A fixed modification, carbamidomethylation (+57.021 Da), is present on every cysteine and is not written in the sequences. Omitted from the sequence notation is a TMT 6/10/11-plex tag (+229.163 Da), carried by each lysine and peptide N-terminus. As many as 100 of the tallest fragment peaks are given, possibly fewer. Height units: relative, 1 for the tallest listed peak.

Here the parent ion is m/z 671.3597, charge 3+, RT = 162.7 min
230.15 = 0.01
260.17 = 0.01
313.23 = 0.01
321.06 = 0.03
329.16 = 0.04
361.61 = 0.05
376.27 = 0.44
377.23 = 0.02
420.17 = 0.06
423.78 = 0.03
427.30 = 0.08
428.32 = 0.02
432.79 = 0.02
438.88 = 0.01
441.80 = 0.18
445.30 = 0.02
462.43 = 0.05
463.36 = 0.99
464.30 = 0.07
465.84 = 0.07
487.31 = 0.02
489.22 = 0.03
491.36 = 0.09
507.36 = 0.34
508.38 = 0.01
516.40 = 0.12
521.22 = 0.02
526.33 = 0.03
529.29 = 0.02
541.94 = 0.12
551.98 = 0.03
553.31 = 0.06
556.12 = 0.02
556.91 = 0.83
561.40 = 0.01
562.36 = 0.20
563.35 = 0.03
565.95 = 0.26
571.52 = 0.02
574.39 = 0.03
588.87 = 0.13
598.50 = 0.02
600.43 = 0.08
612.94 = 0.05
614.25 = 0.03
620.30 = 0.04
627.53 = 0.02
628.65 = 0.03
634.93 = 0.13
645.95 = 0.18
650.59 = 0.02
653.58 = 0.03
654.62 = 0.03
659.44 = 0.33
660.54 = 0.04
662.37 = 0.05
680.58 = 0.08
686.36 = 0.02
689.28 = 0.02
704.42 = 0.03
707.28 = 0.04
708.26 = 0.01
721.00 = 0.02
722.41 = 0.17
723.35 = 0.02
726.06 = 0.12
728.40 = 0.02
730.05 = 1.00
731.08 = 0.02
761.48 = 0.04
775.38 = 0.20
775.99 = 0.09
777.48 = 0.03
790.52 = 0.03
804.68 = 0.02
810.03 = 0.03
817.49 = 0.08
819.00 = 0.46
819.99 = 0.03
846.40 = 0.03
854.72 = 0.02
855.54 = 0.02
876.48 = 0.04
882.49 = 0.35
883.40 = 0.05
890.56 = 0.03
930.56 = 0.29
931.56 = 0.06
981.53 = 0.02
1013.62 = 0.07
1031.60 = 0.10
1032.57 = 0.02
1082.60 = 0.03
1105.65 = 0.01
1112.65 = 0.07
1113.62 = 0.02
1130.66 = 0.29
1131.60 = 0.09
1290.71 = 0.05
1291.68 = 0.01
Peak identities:
ion	m/z
y1	376.27
y2	463.36
y3	562.36
y4	722.41
y5	882.49
y5^2	441.80
y6	981.53
y6^2	491.36
y7	1082.60
y7^2	541.94
b5	817.49
b6	930.56
b6^2	465.84
b7	1031.60
b7^2	516.40
b8	1130.66
b8^2	565.95
b9	1290.71
b10^2	726.06
b11^2	775.38
b12^2	819.00
b4-H2O	686.36
b7-H2O	1013.62
b7-H2O^2	507.36
b8-H2O	1112.65
b8-H2O^2	556.91
b9^2 or y9-H2O^2	645.95
y1 iso1	377.23
y2 iso1	464.30
y3 iso1	563.35
y4 iso1	723.35
y5 iso1	883.40
b6 iso1	931.56
b7 iso1	1032.57
b8-H2O iso1	1113.62
b8 iso1	1131.60
b9 iso1	1291.68
Putative peptide: EVMDLITVCCVSK
Confidence in the match: 0.99
Theoretical neutral mass: 2011.0558 Da | Error: +0.7 ppm | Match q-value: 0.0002 | Organism: Homo sapiens | Neutral mass: 2011.057 Da | Residues the ladder does not order: E1-L5

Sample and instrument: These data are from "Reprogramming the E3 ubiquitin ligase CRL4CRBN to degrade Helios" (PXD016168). Source species: Homo sapiens. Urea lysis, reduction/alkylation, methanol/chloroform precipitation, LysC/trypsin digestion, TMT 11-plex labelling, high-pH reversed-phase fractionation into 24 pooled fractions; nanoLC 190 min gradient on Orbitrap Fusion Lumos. Sample conditions: run type: fraction series; strain: Jurkat; material: cells; health: T-cell acute lymphoblastic leukemia cell line; time: 4 hours; tmt channels: vehicle (DMSO) x3, ALV1 1 µM, ALV2 1 µM; fraction: 9. Protein digestion was performed with trypsin. The instrument was Orbitrap Fusion Lumos, and the fragmentation method was CID. MS2 resolution: low (0.5 m/z tolerance).